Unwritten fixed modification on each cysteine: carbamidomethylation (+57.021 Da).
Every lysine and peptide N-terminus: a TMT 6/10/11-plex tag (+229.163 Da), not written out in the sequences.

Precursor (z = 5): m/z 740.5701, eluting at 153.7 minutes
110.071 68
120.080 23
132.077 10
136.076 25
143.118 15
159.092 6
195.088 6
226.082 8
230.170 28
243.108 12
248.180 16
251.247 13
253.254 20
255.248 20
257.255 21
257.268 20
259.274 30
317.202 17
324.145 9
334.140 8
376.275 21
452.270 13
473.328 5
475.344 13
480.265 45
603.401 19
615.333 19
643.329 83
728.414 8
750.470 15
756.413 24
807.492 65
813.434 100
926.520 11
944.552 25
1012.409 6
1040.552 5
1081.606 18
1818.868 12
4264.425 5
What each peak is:
* 376.275 = y1 +K
* 475.344 = y2 +V
* 603.401 = y3 +Q
* 750.470 = y4 +F
* 807.492 = y5 +G
* 944.552 = y6 +H
* 1081.606 = y7 +H
* 317.202 = b1 +S
* 480.265 = b2 +Y
* 643.329 = b3 +Y
* 756.413 = b4 +L
* 813.434 = b5 +G
* 926.520 = b6 +I
* 1040.552 = b7 +N
* 452.270 = a2
* 615.333 = a3
* 728.414 = a4
* 195.088 = int. HG
* 243.108 = int. NQ
* 324.145 = int. HW
* 334.140 = int. FAD
* 110.071 = immonium H
* 120.080 = immonium F
* 136.076 = immonium Y
* 159.092 = immonium W
* 230.170 = tag ion
Candidates, best first:
1. SYYLGINQFADLEHWEYMQHHGFQVK, very high, 99%
Molecular formula: C167[13C]8H246N40[15N]2O45S; Monoisotopic mass: 3697.8182 Da; Share of listed intensity explained: 77%; Bond coverage: 14 of 25; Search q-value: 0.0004; Stretches of unproven order: Q8-Q19

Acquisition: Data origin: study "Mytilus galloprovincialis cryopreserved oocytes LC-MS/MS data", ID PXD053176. The sample originates from Mytilus galloprovincialis. Recorded for this sample: material: oocytes; multiplexed conditions: seawater control, DMSO 1.5 M, ethylene glycol 1.5 M, each cryoprotectant with flash freezing or monitored slow freezing; fraction: 8. Digestion of the proteins employed trypsin. Tandem mass spectra were obtained on LTQ Orbitrap Elite.